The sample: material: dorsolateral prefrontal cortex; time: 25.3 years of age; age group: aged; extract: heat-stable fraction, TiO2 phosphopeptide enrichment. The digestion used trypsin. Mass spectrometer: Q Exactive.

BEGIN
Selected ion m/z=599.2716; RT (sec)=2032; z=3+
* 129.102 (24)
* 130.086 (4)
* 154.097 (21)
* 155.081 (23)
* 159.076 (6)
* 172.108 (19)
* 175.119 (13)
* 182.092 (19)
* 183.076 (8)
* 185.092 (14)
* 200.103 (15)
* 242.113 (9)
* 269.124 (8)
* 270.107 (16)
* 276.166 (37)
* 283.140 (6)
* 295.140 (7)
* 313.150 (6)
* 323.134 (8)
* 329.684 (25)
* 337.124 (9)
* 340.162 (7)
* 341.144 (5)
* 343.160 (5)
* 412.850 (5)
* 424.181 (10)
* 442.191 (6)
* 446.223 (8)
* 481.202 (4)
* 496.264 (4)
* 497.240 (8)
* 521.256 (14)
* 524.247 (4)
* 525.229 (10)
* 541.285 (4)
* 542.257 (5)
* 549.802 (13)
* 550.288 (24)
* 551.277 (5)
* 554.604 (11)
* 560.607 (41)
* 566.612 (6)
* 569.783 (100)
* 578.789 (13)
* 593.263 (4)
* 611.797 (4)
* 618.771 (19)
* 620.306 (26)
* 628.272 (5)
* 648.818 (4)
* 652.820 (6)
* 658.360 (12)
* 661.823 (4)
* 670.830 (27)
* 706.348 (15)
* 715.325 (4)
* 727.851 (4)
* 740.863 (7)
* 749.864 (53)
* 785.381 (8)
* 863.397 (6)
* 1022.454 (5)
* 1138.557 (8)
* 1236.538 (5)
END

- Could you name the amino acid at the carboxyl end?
  Arginine, symbol R.

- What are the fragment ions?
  {"y1": 175.12, "y2": 276.17, "y5": 658.36, "y5++": 329.68, "y10": 1236.54, "y10++": 618.77, "b2": 200.10, "y9-H3PO4++": 521.26, "y10-H3PO4": 1138.56, "y10-H3PO4++": 569.78, "y11-H3PO4++": 620.31, "y12-H3PO4++": 670.83, "y13-H3PO4++": 706.35, "y14-H3PO4++": 749.86, "y15-H3PO4++": 785.38, "b2-H2O": 182.09, "b2-NH3": 183.08, "b3-H2O": 269.12, "b3-NH3": 270.11, "b4-H2O": 340.16, "b4-NH3": 341.14, "b5-NH3": 442.19, "b6-H2O": 542.26, "a2": 172.11, "precursor-H3PO4+++": 566.61, "precursor-H2O+++": 593.26, "PG internal": 155.08, "AS internal": 159.08, "PGQ internal": 283.14}

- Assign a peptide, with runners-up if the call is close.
  QASATTPGQES[+79.9663]PRETR (99%)

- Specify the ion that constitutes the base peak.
  That's y10-H3PO4++ at m/z 569.783, in other words the last 10 residues (PGQESPRETR), charge 2+ after loss of phosphoric acid.

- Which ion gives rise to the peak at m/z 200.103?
  You are looking at b2 at m/z 200.103, which corresponds to the first 2 residues (QA), charge 1+.

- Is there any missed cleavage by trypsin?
  1; cleavage was missed after R13.

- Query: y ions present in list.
  y1, y2, y5 and y10.